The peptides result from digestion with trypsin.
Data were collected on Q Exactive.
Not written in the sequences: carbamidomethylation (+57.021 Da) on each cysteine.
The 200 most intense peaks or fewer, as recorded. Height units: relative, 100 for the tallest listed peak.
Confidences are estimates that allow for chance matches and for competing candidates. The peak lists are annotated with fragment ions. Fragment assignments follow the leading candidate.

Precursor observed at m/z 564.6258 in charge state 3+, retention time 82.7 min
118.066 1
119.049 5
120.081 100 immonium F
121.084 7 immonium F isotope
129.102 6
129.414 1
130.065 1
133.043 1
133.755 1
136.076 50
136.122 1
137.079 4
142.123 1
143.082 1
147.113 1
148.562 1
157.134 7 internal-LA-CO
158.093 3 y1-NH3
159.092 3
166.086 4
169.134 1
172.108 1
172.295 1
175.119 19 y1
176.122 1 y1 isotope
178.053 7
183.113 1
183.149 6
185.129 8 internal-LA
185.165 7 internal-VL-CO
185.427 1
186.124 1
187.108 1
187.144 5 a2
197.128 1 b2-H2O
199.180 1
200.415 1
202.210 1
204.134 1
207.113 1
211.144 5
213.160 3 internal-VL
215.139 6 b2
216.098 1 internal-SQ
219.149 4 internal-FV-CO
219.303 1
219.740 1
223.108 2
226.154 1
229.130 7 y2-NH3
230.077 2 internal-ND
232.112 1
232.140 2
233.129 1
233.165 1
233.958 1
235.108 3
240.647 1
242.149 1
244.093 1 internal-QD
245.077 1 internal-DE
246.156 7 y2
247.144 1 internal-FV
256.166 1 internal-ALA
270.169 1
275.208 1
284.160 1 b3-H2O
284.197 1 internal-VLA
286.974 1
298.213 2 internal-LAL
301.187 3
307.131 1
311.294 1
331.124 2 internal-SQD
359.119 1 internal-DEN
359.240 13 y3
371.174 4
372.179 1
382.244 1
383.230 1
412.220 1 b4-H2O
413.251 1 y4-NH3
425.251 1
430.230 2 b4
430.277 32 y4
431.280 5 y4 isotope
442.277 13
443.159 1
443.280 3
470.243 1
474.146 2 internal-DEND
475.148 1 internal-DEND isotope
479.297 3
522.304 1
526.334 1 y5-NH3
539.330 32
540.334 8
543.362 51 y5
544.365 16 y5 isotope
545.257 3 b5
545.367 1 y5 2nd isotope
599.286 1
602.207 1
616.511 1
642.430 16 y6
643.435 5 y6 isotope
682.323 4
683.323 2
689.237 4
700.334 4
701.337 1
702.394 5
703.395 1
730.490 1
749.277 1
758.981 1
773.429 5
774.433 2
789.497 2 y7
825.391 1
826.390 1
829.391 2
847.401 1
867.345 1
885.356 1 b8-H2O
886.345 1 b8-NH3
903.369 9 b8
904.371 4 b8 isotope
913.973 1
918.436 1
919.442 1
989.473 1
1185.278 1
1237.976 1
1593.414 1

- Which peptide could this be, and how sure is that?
  - ITSQDENDFVLALAR	99%

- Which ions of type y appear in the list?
  y1, y2, y3, y4, y5, y6 and y7.